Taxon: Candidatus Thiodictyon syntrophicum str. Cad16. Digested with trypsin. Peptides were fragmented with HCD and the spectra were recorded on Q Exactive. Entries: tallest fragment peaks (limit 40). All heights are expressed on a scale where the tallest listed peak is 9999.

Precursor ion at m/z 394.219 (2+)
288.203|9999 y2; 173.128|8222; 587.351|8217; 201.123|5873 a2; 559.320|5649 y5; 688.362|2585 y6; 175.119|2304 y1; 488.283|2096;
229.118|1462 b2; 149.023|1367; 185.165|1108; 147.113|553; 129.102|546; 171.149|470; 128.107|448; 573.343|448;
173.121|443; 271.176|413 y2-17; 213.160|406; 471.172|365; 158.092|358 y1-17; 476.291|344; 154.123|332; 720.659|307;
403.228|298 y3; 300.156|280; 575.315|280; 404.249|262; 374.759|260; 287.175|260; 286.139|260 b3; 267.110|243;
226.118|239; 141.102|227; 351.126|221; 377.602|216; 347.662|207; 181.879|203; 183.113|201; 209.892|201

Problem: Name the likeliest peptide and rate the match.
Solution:
  VEGVDIR (confident)

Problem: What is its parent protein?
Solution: Glycosyltransferase 2-like domain-containing protein (THSYN_28780, A0A2K8UG79), residues 143 to 149.